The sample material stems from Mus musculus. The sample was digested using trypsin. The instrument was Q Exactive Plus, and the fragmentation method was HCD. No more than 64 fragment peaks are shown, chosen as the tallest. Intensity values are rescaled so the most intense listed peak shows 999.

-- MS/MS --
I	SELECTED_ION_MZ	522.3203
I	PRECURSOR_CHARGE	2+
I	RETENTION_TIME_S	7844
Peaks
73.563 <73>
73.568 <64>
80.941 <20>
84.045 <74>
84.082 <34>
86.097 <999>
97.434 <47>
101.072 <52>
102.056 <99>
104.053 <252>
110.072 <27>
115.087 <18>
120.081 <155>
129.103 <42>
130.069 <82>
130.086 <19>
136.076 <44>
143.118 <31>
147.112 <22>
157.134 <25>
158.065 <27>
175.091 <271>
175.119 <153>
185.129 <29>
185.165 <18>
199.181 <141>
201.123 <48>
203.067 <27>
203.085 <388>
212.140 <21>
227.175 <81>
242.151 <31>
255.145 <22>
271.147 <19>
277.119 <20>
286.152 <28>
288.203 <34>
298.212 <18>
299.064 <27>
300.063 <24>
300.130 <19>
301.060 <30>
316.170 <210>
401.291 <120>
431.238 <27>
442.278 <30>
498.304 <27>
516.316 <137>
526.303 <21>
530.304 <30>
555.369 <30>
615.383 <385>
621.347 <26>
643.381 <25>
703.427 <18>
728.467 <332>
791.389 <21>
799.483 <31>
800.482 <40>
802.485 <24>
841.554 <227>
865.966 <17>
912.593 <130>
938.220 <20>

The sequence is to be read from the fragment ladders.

With m/z 522.3203 and charge 2+, the precursor has a neutral mass of 1042.626 Da.

y series read C-terminus first; origin at water plus a proton (19.018):
y1 175.119: +156.101 = R
y2 288.203: +113.084 = L/I
y3 401.291: +113.088 = L/I
y4 516.316: +115.025 = D
y5 615.383: +99.067 = V
y6 728.467: +113.084 = L/I
y7 841.554: +113.087 = L/I
y8 912.593: +71.039 = A
MH+ exceeds the last y ion by 131.04, corresponding to M

The b series is read from the N-terminus and starts from a proton (1.007):
b2 203.085: +202.078 = a gap consistent with A + M, or C + V, or D + S, or T + T
b3 316.170: +113.085 = L/I

The matching sequence is MALLVDLLR, which has a calculated mass of 1042.621 Da. Caveat: nothing in these steps tells L from I.

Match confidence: 99%
What each peak is: Imm-L/I 86.097, Imm-M 104.053, internal AL-CO 157.134, a2 175.091, y1 175.119, internal AL 185.129, internal LL-CO 199.181, b2 203.085, internal LL 227.175, y2 288.203, internal ALL 298.212, b3 316.170, y3 401.291, y4-H2O 498.304, y4 516.316, y5 615.383, y6 728.467, y7 841.554, y8 912.593